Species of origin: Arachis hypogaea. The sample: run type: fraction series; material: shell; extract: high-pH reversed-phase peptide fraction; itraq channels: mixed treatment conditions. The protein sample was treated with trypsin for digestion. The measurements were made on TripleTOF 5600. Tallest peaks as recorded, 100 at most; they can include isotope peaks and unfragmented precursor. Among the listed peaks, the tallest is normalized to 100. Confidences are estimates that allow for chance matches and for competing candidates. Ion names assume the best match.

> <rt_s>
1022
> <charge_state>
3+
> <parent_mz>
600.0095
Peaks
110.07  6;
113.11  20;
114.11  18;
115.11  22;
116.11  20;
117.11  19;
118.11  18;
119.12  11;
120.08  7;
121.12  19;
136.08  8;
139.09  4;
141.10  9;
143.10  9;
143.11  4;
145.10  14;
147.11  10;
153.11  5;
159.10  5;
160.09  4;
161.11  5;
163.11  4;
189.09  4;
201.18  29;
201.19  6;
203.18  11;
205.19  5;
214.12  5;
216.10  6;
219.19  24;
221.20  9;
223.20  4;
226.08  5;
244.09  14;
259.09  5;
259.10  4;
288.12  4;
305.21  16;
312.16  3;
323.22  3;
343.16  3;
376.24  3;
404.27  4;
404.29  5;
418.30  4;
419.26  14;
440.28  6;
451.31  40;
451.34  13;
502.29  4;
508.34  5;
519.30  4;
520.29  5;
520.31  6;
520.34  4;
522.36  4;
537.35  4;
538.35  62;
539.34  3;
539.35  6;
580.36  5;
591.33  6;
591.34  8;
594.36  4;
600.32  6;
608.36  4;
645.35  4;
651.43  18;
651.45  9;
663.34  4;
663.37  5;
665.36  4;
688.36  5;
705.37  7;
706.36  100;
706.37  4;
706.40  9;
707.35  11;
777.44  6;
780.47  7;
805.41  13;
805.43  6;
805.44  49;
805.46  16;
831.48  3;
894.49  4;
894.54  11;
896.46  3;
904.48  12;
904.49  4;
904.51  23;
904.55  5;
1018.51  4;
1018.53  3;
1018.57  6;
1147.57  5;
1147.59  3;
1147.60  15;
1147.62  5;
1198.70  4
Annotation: 451.31 (y_1) | 538.35 (y_2) | 651.43 (y_3) | 780.47 (y_4) | 894.54 (y_5) | 419.26 (b_1) | 520.31 (b_2) | 591.34 (b_3) | 706.36 (b_4) | 805.44 (b_5) | 904.51 (b_6) | 1018.53 (b_7) | 1147.59 (b_8) | 520.34 (y_2-H2O) | 502.29 (b_2-H2O) | 688.36 (b_4-H2O) | 777.44 (a_5) | 214.12 (int. VN) | 216.10 (int. NE-CO) | 226.08 (int. NE-H2O) | 244.09 (int. NE) | 288.12 (int. TAD) | 343.16 (int. VNE) | 305.21 (whole tag) | 113.11 (reporter) | 114.11 (reporter) | 115.11 (reporter) | 116.11 (reporter) | 117.11 (reporter) | 118.11 (reporter) | 119.12 (reporter) | 121.12 (reporter) | 539.35 (y_2 13C)
Putative peptide: (itraq8)-NTADVVNELSK(itraq8)
Chance of being right: 99%
Other possibilities: -
Mods: an iTRAQ 8-plex tag on the N-terminus and an iTRAQ 8-plex tag on K11
Chemical formula: C63[13C]14H132N20[15N]2O26
Calculated monoisotopic mass: 1797.0094 Da
Error: -1.5 ppm
Intensity explained: 56%
Backbone bonds with an ion: 10 of 10
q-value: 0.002
Protein match: Metalloenzyme domain-containing protein (Ahy_A04g017392, A0A445DAV0)
Precursor neutral mass: 1797.007 Da
Residues whose order the peaks leave open: none